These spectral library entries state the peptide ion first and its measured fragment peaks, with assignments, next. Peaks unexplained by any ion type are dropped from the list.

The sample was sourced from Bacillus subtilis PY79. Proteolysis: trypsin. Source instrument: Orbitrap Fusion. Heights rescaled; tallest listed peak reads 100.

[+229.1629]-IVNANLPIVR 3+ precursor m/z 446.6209
175.119	23	y1
183.149	18	internal LP-CO
186.088	3	internal NA
211.144	13	internal LP
230.171	29	cleaved tag
257.161	11	y2-NH3
274.188	10	y2
310.213	3	internal PIV
315.260	15	a1
343.255	46	b1
370.246	2	y3-NH3
387.272	21	y3
414.329	3	a2
442.324	36	b2
467.299	10	y4-NH3
484.326	100	y4
528.373	5	a3
556.367	65	b3
597.410	11	y5
599.410	15	a4
627.405	39	b4
694.428	2	y6-NH3
711.454	5	y6
713.453	12	a5
724.421	4	b5-NH3
741.448	39	b5
765.464	2	y7-NH3
Confidence in the match: 0.99

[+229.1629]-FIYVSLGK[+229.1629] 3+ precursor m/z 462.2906
120.081	4	imm. F
136.076	23	imm. Y
173.129	14	internal SL-CO
201.124	2	internal SL
230.171	30	cleaved tag
349.245	13	a1
376.278	12	y1
377.240	49	b1
433.299	100	y2
490.325	86	b2
546.384	18	y3
615.406	2	y4-H2O
625.394	16	a3
633.416	29	y4
653.389	81	b3
724.463	5	a4
732.484	2	y5
752.458	19	b4
811.496	2	a5
821.479	22	b5-H2O
839.489	9	b5
Confidence in the match: 0.99

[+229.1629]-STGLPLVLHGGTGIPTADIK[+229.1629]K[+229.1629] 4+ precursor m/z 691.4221
110.072	36	imm. H
230.171	34	cleaved tag
376.277	16	y1
475.273	11	b3
560.363	12	a4
588.358	62	b4
685.411	27	b5
733.537	7	y2
770.500	10	a6
798.495	63	b6
846.621	62	y3
869.568	7	a7
897.564	47	b7
961.648	18	y4
1010.648	28	b8
1230.785	100	y7
1419.820	8	b13
1615.977	20	y12
1753.043	25	y13
Confidence in the match: 0.99

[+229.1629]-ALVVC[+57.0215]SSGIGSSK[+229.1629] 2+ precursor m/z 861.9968
213.161	3	internal LV
230.171	83	cleaved tag
273.213	24	a1
301.208	58	b1
376.277	26	y1
386.297	19	a2
414.292	100	b2
463.309	19	y2
485.366	16	a3
513.361	91	b3
550.341	12	y3
584.433	6	a4
607.363	38	y4
612.430	28	b4
720.448	10	y5
744.466	8	a5
772.463	14	b5
777.468	20	y6
864.500	17	y7
946.518	7	b7
951.535	25	y8
1003.550	17	b8
1088.642	7	a9
1111.567	38	y9
1116.637	7	b9
1210.635	27	y10
1309.695	12	y11
1422.785	10	y12
Confidence in the match: 0.99

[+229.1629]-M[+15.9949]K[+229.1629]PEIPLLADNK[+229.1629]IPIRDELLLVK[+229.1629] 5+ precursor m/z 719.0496
230.171	94	cleaved tag
376.277	67	y1
475.347	47	y2
588.432	36	y3
670.441	13	y13³⁺
670.467	21	b2-CH4SO
701.517	21	y4
814.602	14	y5
896.565	100	b4-CH4SO
960.564	24	b4
1009.647	69	b5-CH4SO
1073.649	16	b5
1106.704	13	b6-CH4SO
1219.788	36	b7-CH4SO
1283.787	12	b7
1332.870	13	b8-CH4SO
1424.910	43	y10
1518.936	20	b10-CH4SO
2009.300	19	y13
2124.323	18	y14
2195.365	18	y15
2196.371	27	y15 13C
2308.467	32	y16
2584.587	18	b17-CH4SO
2857.768	35	y21
Confidence in the match: 0.99